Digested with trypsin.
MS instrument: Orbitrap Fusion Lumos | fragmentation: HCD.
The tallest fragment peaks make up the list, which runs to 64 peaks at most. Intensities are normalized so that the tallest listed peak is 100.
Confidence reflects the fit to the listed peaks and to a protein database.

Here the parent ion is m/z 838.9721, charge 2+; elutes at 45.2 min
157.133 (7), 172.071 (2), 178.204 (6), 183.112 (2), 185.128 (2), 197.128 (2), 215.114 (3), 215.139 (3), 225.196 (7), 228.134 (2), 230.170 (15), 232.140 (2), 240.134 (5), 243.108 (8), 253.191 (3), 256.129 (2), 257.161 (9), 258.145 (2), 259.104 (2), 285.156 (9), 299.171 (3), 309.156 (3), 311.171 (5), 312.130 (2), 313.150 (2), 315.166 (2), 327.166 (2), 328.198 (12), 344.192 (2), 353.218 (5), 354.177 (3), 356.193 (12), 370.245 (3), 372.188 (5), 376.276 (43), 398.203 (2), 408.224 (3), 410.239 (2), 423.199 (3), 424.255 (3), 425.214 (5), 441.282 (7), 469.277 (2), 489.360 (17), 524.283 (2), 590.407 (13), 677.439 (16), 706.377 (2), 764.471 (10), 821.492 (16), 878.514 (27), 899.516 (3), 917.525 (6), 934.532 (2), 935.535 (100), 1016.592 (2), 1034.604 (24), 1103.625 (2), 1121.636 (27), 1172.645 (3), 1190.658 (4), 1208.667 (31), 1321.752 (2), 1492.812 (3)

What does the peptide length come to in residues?
Length: 17 residues.

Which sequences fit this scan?
AIGGGLSSVGGGSSTIK(tmt) - very strong, 99%

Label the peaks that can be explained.
157.13 → a(2)+
172.07 → internal-GGG
185.13 → b(2)+
197.13 → internal-TI-H2O
215.14 → internal-TI
228.13 → internal-IGG
230.17 → cleaved tag
240.13 → internal-GLS-H2O
258.15 → internal-GLS
259.10 → internal-GGGS
285.16 → internal-IGGG
299.17 → b(4)+
315.17 → internal-GGLS
328.20 → a(5)+
356.19 → b(5)+
376.28 → y(1)+
441.28 → a(6)+
469.28 → b(6)+
489.36 → y(2)+
590.41 → y(3)+
677.44 → y(4)+
764.47 → y(5)+
821.49 → y(6)+
878.51 → y(7)+
917.53 → y(8)-H2O+
935.54 → y(8)+
1016.59 → y(9)-H2O+
1034.60 → y(9)+
1103.63 → y(10)-H2O+
1121.64 → y(10)+
1190.66 → y(11)-H2O+
1208.67 → y(11)+
1321.75 → y(12)+
1492.81 → y(15)+

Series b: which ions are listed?
b2, b4, b5 and b6.